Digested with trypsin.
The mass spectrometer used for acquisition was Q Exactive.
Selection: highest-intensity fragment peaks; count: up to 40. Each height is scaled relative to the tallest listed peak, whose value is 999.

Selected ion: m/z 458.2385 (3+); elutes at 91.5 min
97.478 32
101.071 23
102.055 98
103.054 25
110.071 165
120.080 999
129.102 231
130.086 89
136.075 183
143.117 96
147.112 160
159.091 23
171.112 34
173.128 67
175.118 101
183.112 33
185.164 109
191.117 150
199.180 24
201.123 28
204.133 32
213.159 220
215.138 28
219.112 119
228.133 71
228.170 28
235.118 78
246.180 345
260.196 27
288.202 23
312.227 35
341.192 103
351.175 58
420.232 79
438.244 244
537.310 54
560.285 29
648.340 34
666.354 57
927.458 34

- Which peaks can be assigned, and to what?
  m/z 147.112: y1 +K
m/z 204.133: y2 +G
m/z 341.192: y3 +H
m/z 438.244: y4 +P
m/z 537.310: y5 +V
m/z 666.354: y6 +E
m/z 927.458: y8 +NF
m/z 219.112: b2 +FA
m/z 560.285: b5 +VQN
m/z 129.102: y1-H2O
m/z 130.086: y1-NH3
m/z 420.232: y4-H2O
m/z 648.340: y6-H2O
m/z 191.117: a2
m/z 143.117: internal AV-CO
m/z 171.112: internal AV
m/z 228.133: internal VQ
m/z 235.118: internal PH
m/z 101.071: Imm-Q
m/z 102.055: Imm-E
m/z 110.071: Imm-H
m/z 120.080: Imm-F

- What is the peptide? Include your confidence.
  FAVQNFEVPHGK
Certainty: confident